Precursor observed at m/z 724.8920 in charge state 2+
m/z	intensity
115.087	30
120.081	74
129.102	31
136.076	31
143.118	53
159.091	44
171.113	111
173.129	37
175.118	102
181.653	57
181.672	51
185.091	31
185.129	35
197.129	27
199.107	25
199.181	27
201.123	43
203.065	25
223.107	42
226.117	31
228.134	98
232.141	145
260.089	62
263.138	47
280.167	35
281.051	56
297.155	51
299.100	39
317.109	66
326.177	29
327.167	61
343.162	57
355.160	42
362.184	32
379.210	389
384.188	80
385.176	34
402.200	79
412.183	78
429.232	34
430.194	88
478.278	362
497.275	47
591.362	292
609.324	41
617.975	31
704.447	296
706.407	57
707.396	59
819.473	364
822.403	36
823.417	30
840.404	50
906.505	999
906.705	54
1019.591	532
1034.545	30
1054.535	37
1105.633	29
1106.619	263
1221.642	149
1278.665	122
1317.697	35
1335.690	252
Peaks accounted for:
| m/z | ion |
|---|---|
| 120.081 | immonium F |
| 143.118 | a2 |
| 171.113 | b2 |
| 173.129 | int(SL-28) |
| 175.118 | y1 |
| 201.123 | int(SL) |
| 203.065 | int(N(deam)S) |
| 228.134 | b3 |
| 232.141 | y2 |
| 260.089 | int(GN(deam)S) |
| 317.109 | int(GGN(deam)S) |
| 343.162 | b4 |
| 362.184 | y3-17 |
| 379.210 | y3 |
| 402.200 | a5 |
| 412.183 | b5-18 |
| 429.232 | int(LSDL) |
| 430.194 | b5 |
| 478.278 | y4 |
| 591.362 | y5 |
| 704.447 | y6 |
| 819.473 | y7 |
| 840.404 | b9-18 |
| 906.505 | y8 |
| 1019.591 | y9 |
| 1106.619 | y10 |
| 1221.642 | y11 |
| 1278.665 | y12 |
| 1335.690 | y13 |
First choice: LGGN(deam)SLSDLLVFGR
Confidence in the match: firm, 99%
Modified residues: deamidation on N4
Chemical formula: C64H105N17O21
Mass error: +1.6 ppm
Cleavages seen: 13 of 13
Taxon: Mycobacterium tuberculosis
Precursor neutral mass: 1447.769 Da
Order not shown by the fragments: none

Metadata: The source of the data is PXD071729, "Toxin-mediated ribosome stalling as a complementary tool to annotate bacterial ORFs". Sample species: Mycobacterium tuberculosis H37Rv. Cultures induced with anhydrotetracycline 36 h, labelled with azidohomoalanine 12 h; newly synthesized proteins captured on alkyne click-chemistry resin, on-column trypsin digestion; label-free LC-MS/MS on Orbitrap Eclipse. Protease for the digest: trypsin. Run on Orbitrap Eclipse.